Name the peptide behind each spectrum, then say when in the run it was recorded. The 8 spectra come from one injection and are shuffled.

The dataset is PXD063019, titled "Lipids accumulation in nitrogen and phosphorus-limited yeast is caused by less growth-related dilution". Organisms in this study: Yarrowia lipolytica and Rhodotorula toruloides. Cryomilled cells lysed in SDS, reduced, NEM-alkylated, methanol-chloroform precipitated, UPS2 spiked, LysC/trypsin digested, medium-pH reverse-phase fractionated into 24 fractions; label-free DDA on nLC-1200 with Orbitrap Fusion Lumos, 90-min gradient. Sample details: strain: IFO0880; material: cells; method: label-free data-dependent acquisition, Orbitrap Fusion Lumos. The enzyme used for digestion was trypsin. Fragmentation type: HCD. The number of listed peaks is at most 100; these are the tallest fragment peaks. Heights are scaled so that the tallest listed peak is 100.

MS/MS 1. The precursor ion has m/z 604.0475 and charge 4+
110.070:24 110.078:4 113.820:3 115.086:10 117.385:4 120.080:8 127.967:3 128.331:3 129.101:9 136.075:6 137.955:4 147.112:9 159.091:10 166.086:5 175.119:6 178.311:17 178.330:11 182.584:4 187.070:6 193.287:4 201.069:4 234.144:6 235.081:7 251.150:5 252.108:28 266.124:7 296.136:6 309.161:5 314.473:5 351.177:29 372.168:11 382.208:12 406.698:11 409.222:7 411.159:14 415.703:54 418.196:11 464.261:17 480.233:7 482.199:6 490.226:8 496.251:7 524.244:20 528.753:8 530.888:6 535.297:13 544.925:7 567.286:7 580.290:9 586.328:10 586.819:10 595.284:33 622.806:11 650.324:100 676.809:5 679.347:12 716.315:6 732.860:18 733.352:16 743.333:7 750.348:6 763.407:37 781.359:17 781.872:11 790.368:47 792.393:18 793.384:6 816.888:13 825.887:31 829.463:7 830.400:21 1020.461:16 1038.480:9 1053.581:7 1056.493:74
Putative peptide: NHVLADLADGTHIPEPH[+15.9949]ASTSSK (confidence 85%)
Assigned peaks:
| m/z | ion |
|---|---|
| 650.32 | b6+ |
| 1056.49 | y10+ |
| 415.70 | y8++ |
| 790.37 | y15++ |
| 763.41 | b7+ |
| 825.89 | y16++ |
| 351.18 | b3+ |
| 252.11 | b2+ |
| 110.07 | immonium H |
| 830.40 | y8+ |
| 732.86 | y14++ |
| 792.39 | b15++ |
| 781.36 | y15-H2O++ |
| 464.26 | b4+ |
| 733.35 | y7+ |
| 411.16 | int DGTH |
| 816.89 | y16-H2O++ |
| 535.30 | b5+ |
| 382.21 | b7++ |
| 679.35 | b13++ |
| 406.70 | y8-H2O++ |
| 622.81 | b12++ |
| 129.10 | y1-H2O+ |
| 1038.48 | y10-H2O+ |
| 580.29 | y6+ |
| 147.11 | y1+ |
| 528.75 | y10++ |
| 235.08 | b2-NH3+ |
| 409.22 | int GTHI |
| 187.07 | int AD |
| 296.14 | int GTH |
| 234.14 | y2+ |
| 716.32 | y7-NH3+ |
| 251.15 | int HI |
Elution time: 54.3 minutes

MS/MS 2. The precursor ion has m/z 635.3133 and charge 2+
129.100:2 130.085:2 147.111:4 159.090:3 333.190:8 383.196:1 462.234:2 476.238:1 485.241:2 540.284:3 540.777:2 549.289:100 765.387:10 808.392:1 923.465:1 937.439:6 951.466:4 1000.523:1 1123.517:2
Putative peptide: GDPPRGVEEWK (confidence 99%)
Assigned peaks:
| m/z | ion |
|---|---|
| 549.29 | y9++ |
| 333.19 | y2+ |
| 937.44 | b9+ |
| 147.11 | y1+ |
| 540.28 | y9-H2O++ |
| 159.09 | immonium W |
| 462.23 | y3+ |
| 129.10 | y1-H2O+ |
| 1123.52 | b10+ |
| 540.78 | y9-NH3++ |
| 130.09 | y1-NH3+ |
| 1000.52 | y8+ |
| 808.39 | b8+ |
Elution time: 30.4 minutes

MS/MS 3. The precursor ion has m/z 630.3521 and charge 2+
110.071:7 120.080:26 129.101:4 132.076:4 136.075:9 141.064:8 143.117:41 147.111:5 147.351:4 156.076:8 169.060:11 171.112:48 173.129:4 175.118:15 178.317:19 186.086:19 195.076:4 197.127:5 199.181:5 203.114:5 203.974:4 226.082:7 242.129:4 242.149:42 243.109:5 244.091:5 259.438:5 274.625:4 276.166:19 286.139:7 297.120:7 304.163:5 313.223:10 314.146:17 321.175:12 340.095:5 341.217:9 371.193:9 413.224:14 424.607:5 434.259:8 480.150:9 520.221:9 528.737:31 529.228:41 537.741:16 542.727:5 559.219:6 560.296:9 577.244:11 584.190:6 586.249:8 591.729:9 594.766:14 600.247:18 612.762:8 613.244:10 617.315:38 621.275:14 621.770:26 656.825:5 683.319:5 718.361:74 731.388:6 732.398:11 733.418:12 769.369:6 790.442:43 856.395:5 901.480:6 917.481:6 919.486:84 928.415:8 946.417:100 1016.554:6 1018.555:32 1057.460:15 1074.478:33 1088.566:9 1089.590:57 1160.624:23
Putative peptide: VAAVEGWLLSSK (confidence 99%)
Assigned peaks:
| m/z | ion |
|---|---|
| 919.49 | y8+ |
| 1089.59 | y10+ |
| 171.11 | b2+ |
| 790.44 | y7+ |
| 242.15 | b3+ |
| 143.12 | a2+ |
| 1018.56 | y9+ |
| 1160.62 | y11+ |
| 321.18 | y3+ |
| 733.42 | y6+ |
| 313.22 | a4+ |
| 341.22 | b4+ |
| 371.19 | int AAVE |
| 434.26 | y4+ |
| 286.14 | int VEG |
| 901.48 | y8-H2O+ |
| 147.11 | y1+ |
| 129.10 | y1-H2O+ |
Elution time: 69.8 minutes

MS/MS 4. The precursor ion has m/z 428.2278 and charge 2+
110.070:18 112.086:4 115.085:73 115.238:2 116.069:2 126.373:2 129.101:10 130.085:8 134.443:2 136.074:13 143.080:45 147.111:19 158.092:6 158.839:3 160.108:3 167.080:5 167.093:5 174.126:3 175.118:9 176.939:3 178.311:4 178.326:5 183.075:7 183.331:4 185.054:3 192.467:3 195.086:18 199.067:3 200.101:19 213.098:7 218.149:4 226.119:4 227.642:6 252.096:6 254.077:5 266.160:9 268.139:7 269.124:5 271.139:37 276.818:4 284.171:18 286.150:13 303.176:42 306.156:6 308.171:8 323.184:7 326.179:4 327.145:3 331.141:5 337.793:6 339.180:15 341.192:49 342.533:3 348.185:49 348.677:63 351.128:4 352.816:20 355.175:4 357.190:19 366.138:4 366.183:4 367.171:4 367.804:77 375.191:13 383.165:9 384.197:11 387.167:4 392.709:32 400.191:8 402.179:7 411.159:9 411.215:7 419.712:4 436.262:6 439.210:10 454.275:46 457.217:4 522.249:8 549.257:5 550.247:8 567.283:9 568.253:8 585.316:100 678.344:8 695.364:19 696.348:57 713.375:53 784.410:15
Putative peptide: AAQMIGHK (confidence 99%)
Assigned peaks:
| m/z | ion |
|---|---|
| 585.32 | y5+ |
| 115.09 | a2+ |
| 348.68 | y6-NH3++ |
| 696.35 | y6-NH3+ |
| 713.38 | y6+ |
| 341.19 | y3+ |
| 454.28 | y4+ |
| 143.08 | b2+ |
| 271.14 | b3+ |
| 392.71 | y7++ |
| 200.10 | int AQ |
| 147.11 | y1+ |
| 357.19 | y6++ |
| 110.07 | immonium H |
| 284.17 | y2+ |
| 195.09 | int GH |
| 784.41 | y7+ |
| 384.20 | y7-NH3++ |
| 129.10 | y1-H2O+ |
| 439.21 | int MIGH |
| 266.16 | y2-H2O+ |
| 308.17 | int IGH |
| 130.09 | y1-NH3+ |
| 323.18 | y3-H2O+ |
| 402.18 | b4+ |
| 436.26 | y4-H2O+ |
| 227.64 | y4++ |
| 167.09 | int GH-CO |
| 331.14 | int AQM |
| 355.18 | b7++ |
| 419.71 | precursor-NH3++ |
Elution time: 23.0 minutes

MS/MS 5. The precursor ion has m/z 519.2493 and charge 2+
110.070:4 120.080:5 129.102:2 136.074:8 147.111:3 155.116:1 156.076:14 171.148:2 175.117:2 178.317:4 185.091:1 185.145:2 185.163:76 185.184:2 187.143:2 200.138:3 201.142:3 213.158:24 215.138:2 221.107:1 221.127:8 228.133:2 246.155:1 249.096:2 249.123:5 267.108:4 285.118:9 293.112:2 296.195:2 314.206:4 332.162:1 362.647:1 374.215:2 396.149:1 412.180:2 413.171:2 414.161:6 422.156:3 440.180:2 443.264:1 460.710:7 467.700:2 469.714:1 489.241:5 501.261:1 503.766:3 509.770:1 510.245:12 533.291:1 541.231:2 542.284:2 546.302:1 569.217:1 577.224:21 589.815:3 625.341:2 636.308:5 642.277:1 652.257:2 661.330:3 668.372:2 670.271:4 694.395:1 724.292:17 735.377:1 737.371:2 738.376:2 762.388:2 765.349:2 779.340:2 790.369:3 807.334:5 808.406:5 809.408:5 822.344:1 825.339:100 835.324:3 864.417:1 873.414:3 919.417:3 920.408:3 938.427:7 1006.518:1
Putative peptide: VITFYEEH (confidence 99%)
Assigned peaks:
| m/z | ion |
|---|---|
| 825.34 | y6+ |
| 185.16 | a2+ |
| 213.16 | b2+ |
| 577.22 | y4+ |
| 724.29 | y5+ |
| 156.08 | y1+ |
| 510.25 | precursor-H2O++ |
| 285.12 | y2+ |
| 221.13 | int TF-CO |
| 136.07 | immonium Y |
| 460.71 | y7-H2O++ |
| 938.43 | y7+ |
| 414.16 | y3+ |
| 249.12 | int TF |
| 120.08 | immonium F |
| 807.33 | y6-H2O+ |
| 267.11 | y2-H2O+ |
| 110.07 | immonium H |
| 314.21 | b3+ |
| 422.16 | int YEE |
| 920.41 | y7-H2O+ |
| 541.23 | int TFYE |
| 296.20 | b3-H2O+ |
| 215.14 | int IT |
| 413.17 | y6++ |
| 293.11 | int YE |
| 187.14 | int IT-CO |
| 440.18 | int FYE |
| 443.26 | b4-H2O+ |
| 569.22 | int FYEE |
| 396.15 | y3-H2O+ |
| 469.71 | y7++ |
| 362.65 | y5++ |
| 864.42 | b7-H2O+ |
| 735.38 | b6-H2O+ |
Elution time: 48.5 minutes

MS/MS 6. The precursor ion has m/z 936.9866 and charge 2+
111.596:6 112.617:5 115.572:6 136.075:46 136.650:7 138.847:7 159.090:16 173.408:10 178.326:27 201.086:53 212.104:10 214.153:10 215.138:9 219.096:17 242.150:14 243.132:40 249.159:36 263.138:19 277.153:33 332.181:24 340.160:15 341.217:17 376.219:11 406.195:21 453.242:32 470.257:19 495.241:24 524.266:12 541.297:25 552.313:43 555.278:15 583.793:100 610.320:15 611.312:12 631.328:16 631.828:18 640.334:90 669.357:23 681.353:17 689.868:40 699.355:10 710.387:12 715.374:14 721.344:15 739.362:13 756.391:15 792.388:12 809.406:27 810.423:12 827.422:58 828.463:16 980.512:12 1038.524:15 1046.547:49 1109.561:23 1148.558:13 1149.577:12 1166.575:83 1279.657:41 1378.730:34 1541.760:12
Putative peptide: QIVEAQSAPNAGLVYLEA (confidence 99%)
Assigned peaks:
| m/z | ion |
|---|---|
| 1166.58 | b12+ |
| 827.42 | b8+ |
| 201.09 | y2-H2O+ |
| 1046.55 | y10+ |
| 136.08 | immonium Y |
| 552.31 | int PNAGLV |
| 1279.66 | b13+ |
| 243.13 | int LE |
| 249.16 | int YL-CO |
| 1378.73 | b14+ |
| 277.15 | int YL |
| 453.24 | int PNAGL |
| 809.41 | b8-H2O+ |
| 541.30 | b5+ |
| 332.18 | y3+ |
| 495.24 | y4+ |
| 669.36 | b6+ |
| 1109.56 | b11+ |
| 406.20 | int YLE |
| 263.14 | int VY |
| 470.26 | b4+ |
| 219.10 | y2+ |
| 341.22 | b3+ |
| 340.16 | int PNAG |
| 1038.52 | b10+ |
| 756.39 | b7+ |
| 242.15 | b2+ |
| 1148.56 | b12-H2O+ |
| 739.36 | b7-NH3+ |
| 524.27 | b5-NH3+ |
| 376.22 | int LVY |
| 212.10 | int PN |
| 214.15 | a2+ |
| 215.14 | int LE-CO |
Elution time: 77.9 minutes

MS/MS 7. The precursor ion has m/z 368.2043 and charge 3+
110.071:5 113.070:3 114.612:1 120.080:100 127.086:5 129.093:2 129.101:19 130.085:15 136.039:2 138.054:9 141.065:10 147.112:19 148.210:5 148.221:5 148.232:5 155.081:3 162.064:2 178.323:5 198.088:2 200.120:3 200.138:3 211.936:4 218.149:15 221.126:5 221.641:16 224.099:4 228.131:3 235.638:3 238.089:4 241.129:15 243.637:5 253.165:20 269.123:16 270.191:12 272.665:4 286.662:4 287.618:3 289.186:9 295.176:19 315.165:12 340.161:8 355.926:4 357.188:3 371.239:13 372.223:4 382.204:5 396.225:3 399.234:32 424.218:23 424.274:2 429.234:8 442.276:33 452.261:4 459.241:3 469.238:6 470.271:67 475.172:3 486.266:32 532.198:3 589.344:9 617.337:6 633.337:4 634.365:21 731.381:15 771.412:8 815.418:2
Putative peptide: LREAFNT[-18.0106]AAK (confidence 90%)
Assigned peaks:
| m/z | ion |
|---|---|
| 120.08 | immonium F |
| 470.27 | b4+ |
| 442.28 | a4+ |
| 399.23 | b3+ |
| 486.27 | y5+ |
| 253.17 | b2-NH3+ |
| 129.10 | y1-H2O+ |
| 147.11 | y1+ |
| 269.12 | int NT[-18.0106]A |
| 130.09 | y1-NH3+ |
| 731.38 | b6+ |
| 218.15 | y2+ |
| 371.24 | a3+ |
| 270.19 | b2+ |
| 589.34 | a5+ |
| 289.19 | y3+ |
| 340.16 | int NT[-18.0106]AA |
| 617.34 | b5+ |
| 469.24 | y5-NH3+ |
| 127.09 | b2-NH3++ |
| 243.64 | y5++ |
| 382.20 | b3-NH3+ |
| 633.34 | y6+ |
| 452.26 | b4-H2O+ |
| 372.22 | y4+ |
| 357.19 | b6-H2O++ |
| 155.08 | int T[-18.0106]A |
| 200.12 | b3++ |
| 200.14 | y2-H2O+ |
| 235.64 | b4++ |
| 198.09 | int NT[-18.0106] |
Elution time: 24.0 minutes

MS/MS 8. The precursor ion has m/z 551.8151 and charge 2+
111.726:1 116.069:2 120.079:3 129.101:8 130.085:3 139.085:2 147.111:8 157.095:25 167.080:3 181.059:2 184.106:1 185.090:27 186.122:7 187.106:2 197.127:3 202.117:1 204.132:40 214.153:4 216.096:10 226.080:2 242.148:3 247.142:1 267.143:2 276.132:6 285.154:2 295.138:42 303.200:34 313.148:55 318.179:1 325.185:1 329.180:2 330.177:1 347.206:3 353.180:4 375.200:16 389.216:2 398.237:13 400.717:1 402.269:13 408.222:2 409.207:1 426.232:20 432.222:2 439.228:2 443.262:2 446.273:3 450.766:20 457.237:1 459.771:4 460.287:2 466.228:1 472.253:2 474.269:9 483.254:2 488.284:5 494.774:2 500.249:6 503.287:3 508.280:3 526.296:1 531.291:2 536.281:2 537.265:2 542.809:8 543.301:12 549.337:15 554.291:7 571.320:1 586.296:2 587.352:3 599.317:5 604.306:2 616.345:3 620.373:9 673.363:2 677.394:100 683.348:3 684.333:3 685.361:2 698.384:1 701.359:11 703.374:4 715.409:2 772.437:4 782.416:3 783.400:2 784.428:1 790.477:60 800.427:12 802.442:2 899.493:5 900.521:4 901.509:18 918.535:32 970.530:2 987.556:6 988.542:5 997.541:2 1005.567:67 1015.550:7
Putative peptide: PSQIGAFVVGK (confidence 99%)
Assigned peaks:
| m/z | ion |
|---|---|
| 677.39 | y7+ |
| 1005.57 | y10+ |
| 790.48 | y8+ |
| 313.15 | b3+ |
| 295.14 | b3-H2O+ |
| 204.13 | y2+ |
| 303.20 | y3+ |
| 918.54 | y9+ |
| 185.09 | b2+ |
| 157.10 | a2+ |
| 426.23 | b4+ |
| 901.51 | y9-NH3+ |
| 375.20 | int GAFV |
| 549.34 | y5+ |
| 402.27 | y4+ |
| 398.24 | a4+ |
| 543.30 | precursor-NH3++ |
| 800.43 | b8+ |
| 701.36 | b7+ |
| 216.10 | int SQ |
| 620.37 | y6+ |
| 542.81 | precursor-H2O++ |
| 147.11 | y1+ |
| 129.10 | y1-H2O+ |
| 186.12 | y2-H2O+ |
| 554.29 | b6+ |
| 276.13 | int GAF |
| 987.56 | y10-H2O+ |
| 899.49 | b9+ |
| 988.54 | y10-NH3+ |
| 214.15 | int QI-CO |
| 459.77 | y9++ |
| 242.15 | int QI |
| 130.09 | y1-NH3+ |
| 167.08 | b2-H2O+ |
| 120.08 | immonium F |
| 684.33 | b7-NH3+ |
| 683.35 | b7-H2O+ |
| 782.42 | b8-H2O+ |
| 503.29 | y10++ |
| 673.36 | a7+ |
| 783.40 | b8-NH3+ |
| 483.25 | b5+ |
| 285.15 | a3+ |
| 329.18 | int SQI |
| 389.22 | int IGAF |
| 494.77 | y10-NH3++ |
| 408.22 | b4-H2O+ |
| 536.28 | b6-H2O+ |
| 537.27 | b6-NH3+ |
| 187.11 | y2-NH3+ |
| 526.30 | a6+ |
| 466.23 | b5-NH3+ |
| 247.14 | int FV |
| 409.21 | b4-NH3+ |
| 318.18 | int AFV |
Elution time: 64.9 minutes